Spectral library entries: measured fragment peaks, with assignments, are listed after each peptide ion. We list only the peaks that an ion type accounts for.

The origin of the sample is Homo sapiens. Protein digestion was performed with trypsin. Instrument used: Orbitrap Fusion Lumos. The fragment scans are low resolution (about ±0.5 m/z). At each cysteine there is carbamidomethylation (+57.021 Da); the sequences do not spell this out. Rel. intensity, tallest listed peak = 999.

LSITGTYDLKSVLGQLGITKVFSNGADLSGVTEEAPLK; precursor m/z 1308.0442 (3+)
129.06 221 y_1-18
147.14 124 y_1
183.15 138 b_2-18
201.19 141 b_2
296.28 168 b_3-18
357.23 999 y_3
358.22 210 y_3 isotope
415.29 228 b_4
428.28 521 y_4
429.26 153 y_4 isotope
557.33 156 y_5
787.43 232 y_7
833.45 125 b_8-18
851.42 251 b_8
886.36 125 y_8
943.47 209 y_9
944.51 156 y_9 isotope
946.44 210 b_9-18
1030.61 290 y_10
1092.62 166 b_10
1094.93 695 b_21^2+
1125.69 135 y_11-18
1143.56 427 y_11
1144.56 303 y_11 isotope
1162.61 128 b_11-17
1168.50 279 b_22^2+
1179.56 198 b_11
1180.48 154 b_11 isotope
1203.89 592 y_35^3+
1241.70 268 y_12-17 or y_36^3+
1258.76 373 y_12
1259.74 338 y_12 isotope
1268.56 191 b_24^2+
1278.73 166 b_12
1297.48 131 b_25^2+
1302.22 230 parent-18^3+
1386.79 206 y_14
1387.68 169 y_14 isotope
1390.64 209 b_27^2+
1391.62 328 b_13
1392.74 143 b_13 isotope
1416.08 247 y_28^2+
Assignment confidence: confident

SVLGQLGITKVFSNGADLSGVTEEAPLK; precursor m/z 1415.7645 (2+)
187.08 127 b_2
357.19 999 b_4 or y_3
411.16 120 y_4-17
428.20 415 y_4
485.23 154 b_5
557.27 151 y_5
570.35 158 a_6
655.33 119 b_7
768.46 138 b_8
787.37 321 y_7
788.43 190 y_7 isotope
943.48 128 y_9
1012.47 164 y_10-18
1030.54 236 y_10
1031.65 166 y_10 isotope
1078.72 161 b_11-18
1096.69 520 b_11
1097.62 227 b_11 isotope
1143.64 363 y_11
1144.65 194 y_11 isotope
1243.81 199 b_12
1244.79 164 b_12 isotope
1258.68 137 y_12
1407.03 268 parent-18^2+
1444.86 146 b_14
1445.98 128 b_14 isotope
Assignment confidence: confident